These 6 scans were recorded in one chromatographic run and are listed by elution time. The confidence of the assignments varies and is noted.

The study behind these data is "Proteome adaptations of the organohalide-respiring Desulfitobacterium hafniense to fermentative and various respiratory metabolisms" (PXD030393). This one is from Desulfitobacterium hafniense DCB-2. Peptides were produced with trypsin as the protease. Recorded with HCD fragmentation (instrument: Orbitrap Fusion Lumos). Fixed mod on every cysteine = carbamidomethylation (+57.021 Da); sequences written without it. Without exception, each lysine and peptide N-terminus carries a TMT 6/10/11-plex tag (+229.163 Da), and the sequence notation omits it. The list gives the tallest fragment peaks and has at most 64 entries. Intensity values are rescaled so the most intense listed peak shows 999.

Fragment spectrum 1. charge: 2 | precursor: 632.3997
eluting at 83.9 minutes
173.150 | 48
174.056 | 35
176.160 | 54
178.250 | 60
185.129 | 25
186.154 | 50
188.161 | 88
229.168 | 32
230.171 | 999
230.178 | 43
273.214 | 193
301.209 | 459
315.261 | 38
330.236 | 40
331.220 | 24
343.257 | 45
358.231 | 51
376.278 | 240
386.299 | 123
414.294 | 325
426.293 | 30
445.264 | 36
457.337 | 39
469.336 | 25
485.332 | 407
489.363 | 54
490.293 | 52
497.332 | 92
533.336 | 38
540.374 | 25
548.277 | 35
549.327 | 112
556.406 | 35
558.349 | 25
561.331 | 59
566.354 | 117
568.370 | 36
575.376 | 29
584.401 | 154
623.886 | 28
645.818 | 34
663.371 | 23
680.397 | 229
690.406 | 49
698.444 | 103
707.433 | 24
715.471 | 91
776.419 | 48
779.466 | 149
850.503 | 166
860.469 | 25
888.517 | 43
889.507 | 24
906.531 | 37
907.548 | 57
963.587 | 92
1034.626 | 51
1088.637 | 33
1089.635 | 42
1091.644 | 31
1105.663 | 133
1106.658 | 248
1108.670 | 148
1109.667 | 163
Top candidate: AIAVNW[Trp->Kynurenin]K
Chance of being right: 90%
Species: Desulfitobacterium hafniense
Peaks accounted for: 376.278 [y1]; 566.354 [y2]; 680.397 [y3]; 779.466 [y4]; 850.503 [y5]; 963.587 [y6]; 301.209 [b1]; 414.294 [b2]; 485.332 [b3]; 584.401 [b4]; 698.444 [b5]; 888.517 [b6]; 549.327 [y2-NH3]; 663.371 [y3-NH3]; 273.214 [a1]; 386.299 [a2]; 457.337 [a3]; 556.406 [a4]; 623.886 [prec-NH3(2+)]; 185.129 [internal IA]; 230.171 [tag ion]

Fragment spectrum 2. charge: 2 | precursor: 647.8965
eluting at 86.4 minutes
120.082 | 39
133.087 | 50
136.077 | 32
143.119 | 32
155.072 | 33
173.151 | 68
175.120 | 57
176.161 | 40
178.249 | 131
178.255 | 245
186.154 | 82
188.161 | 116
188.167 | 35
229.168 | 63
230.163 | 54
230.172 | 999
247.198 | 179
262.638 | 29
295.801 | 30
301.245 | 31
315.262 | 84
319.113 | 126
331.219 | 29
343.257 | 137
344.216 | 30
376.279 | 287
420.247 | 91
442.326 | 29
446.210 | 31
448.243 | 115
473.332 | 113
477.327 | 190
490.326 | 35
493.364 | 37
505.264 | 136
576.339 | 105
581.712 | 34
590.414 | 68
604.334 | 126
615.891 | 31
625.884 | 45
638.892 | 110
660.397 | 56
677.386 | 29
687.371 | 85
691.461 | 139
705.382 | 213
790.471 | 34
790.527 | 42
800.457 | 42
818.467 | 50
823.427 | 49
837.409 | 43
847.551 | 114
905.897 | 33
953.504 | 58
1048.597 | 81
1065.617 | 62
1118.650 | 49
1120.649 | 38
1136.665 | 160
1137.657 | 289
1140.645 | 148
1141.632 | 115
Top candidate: W[Dioxidation]GVTITK
Chance of being right: 90%
Species: Desulfitobacterium hafniense
Peaks accounted for: 376.279 [y1]; 477.327 [y2]; 590.414 [y3]; 691.461 [y4]; 790.527 [y5]; 847.551 [y6]; 448.243 [b1]; 505.264 [b2]; 604.334 [b3]; 705.382 [b4]; 818.467 [b5]; 687.371 [b4-H2O]; 800.457 [b5-H2O]; 420.247 [a1]; 576.339 [a3]; 677.386 [a4]; 790.471 [a5]; 638.892 [prec-H2O(2+)]; 230.172 [tag ion]

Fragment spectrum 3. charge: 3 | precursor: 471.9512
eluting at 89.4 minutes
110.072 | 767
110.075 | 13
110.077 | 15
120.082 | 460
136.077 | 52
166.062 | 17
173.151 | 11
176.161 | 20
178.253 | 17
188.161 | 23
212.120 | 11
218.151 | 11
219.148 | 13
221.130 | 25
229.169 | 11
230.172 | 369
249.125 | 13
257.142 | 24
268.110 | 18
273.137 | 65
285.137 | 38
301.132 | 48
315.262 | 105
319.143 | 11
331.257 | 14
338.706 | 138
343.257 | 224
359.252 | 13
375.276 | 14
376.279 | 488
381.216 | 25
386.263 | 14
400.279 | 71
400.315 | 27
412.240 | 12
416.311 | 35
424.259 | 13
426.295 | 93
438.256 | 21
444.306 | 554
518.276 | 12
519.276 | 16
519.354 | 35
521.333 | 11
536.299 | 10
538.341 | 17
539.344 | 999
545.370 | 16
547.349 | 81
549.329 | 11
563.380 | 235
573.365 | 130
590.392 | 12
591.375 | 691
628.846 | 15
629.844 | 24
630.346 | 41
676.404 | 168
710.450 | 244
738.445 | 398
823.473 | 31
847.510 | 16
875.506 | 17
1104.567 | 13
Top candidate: ITFFHYK
Chance of being right: 99%
Species: Desulfitobacterium hafniense
Peaks accounted for: 376.279 [y1]; 539.344 [y2]; 676.404 [y3]; 338.706 [y3(2+)]; 823.473 [y4]; 412.240 [y4(2+)]; 536.299 [y6(2+)]; 343.257 [b1]; 444.306 [b2]; 591.375 [b3]; 738.445 [b4]; 875.506 [b5]; 438.256 [b5(2+)]; 359.252 [y1-NH3]; 521.333 [y2-H2O]; 426.295 [b2-H2O]; 573.365 [b3-H2O]; 315.262 [a1]; 416.311 [a2]; 563.380 [a3]; 710.450 [a4]; 847.510 [a5]; 221.130 [internal TF-CO]; 249.125 [internal TF]; 257.142 [internal FH-CO]; 273.137 [internal HY-CO]; 285.137 [internal FH]; 301.132 [internal HY]; 110.072 [imm H]; 120.082 [imm F]; 136.077 [imm Y]; 230.172 [tag ion]

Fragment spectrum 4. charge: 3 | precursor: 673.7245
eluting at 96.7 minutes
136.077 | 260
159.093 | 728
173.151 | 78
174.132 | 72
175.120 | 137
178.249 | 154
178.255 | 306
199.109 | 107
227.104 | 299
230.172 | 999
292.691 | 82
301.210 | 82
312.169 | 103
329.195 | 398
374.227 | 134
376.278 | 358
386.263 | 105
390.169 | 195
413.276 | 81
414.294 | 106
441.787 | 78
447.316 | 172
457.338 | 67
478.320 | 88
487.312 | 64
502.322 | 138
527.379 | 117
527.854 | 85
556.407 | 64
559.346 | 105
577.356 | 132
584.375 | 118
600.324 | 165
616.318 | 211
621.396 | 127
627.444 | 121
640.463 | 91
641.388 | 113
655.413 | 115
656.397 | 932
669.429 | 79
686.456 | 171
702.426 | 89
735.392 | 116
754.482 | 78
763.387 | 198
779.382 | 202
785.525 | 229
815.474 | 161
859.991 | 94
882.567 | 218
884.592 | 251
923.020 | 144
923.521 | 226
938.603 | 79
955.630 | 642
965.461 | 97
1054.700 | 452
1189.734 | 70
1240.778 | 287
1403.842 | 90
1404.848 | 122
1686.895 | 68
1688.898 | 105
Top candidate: GSP[Oxidation]EYWVAVVKPGR
Chance of being right: 75%
Peaks accounted for: 175.120 [y1]; 329.195 [y3]; 686.456 [y4]; 785.525 [y5]; 884.592 [y6]; 955.630 [y7]; 478.320 [y7(2+)]; 1054.700 [y8]; 527.854 [y8(2+)]; 1240.778 [y9]; 1403.842 [y10]; 702.426 [y10(2+)]; 374.227 [b2]; 616.318 [b4]; 779.382 [b5]; 965.461 [b6]; 923.020 [b13(2+)]; 312.169 [y3-NH3]; 669.429 [y4-NH3]; 938.603 [y7-NH3]; 457.338 [internal VK]; 556.407 [internal VVK]; 627.444 [internal AVVK]; 136.077 [imm Y]; 159.093 [imm W]; 230.172 [tag ion]; 923.521 [b13(2+)+i]; 1404.848 [y10+i]

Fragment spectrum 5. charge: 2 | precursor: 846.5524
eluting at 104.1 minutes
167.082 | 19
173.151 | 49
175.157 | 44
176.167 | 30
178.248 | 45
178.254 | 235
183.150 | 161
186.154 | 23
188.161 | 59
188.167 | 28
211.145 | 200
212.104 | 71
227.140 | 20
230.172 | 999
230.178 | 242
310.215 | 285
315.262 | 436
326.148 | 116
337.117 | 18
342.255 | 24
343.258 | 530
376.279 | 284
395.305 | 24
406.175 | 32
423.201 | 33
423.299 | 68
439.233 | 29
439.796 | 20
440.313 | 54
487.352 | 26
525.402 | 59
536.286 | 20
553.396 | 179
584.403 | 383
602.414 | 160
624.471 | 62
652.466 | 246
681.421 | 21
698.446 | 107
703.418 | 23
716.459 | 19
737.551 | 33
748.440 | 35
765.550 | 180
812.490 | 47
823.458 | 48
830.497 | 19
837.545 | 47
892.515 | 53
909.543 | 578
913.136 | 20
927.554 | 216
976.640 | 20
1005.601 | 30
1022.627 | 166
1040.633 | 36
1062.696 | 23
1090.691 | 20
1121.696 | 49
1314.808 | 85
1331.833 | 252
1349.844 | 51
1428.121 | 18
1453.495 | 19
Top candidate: IPIVLPNNP[Oxidation]LK
Chance of being right: 70%
Peaks accounted for: 376.279 [y1]; 602.414 [y3]; 716.459 [y4]; 830.497 [y5]; 927.554 [y6]; 1040.633 [y7]; 1349.844 [y10]; 343.258 [b1]; 440.313 [b2]; 553.396 [b3]; 652.466 [b4]; 765.550 [b5]; 976.640 [b7]; 1090.691 [b8]; 584.403 [y3-H2O]; 698.446 [y4-H2O]; 315.262 [a1]; 525.402 [a3]; 624.471 [a4]; 737.551 [a5]; 1062.696 [a8]; 837.545 [prec-H2O(2+)]; 310.215 [internal PIV]; 326.148 [internal PNN]; 423.299 [internal PIVL]; 439.233 [internal LPNN]; 230.172 [tag ion]

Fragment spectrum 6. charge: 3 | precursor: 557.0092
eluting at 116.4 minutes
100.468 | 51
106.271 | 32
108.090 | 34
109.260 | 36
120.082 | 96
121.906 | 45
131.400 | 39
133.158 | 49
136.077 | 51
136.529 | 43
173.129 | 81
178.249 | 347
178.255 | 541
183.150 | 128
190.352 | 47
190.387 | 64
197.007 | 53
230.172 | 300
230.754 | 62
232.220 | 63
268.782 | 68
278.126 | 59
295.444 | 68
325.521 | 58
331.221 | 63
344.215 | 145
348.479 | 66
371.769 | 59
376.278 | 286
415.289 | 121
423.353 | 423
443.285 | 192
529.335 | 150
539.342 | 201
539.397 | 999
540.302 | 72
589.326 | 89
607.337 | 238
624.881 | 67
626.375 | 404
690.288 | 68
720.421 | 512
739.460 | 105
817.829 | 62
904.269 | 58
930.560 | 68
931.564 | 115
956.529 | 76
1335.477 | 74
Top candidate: M[Dioxidation]ITLPILSYK
Chance of being right: 90%
Species: Desulfitobacterium hafniense
Peaks accounted for: 376.278 [y1]; 539.342 [y2]; 626.375 [y3]; 739.460 [y4]; 607.337 [b3]; 720.421 [b4]; 930.560 [b6]; 589.326 [b3-H2O]; 136.077 [imm Y]; 230.172 [tag ion]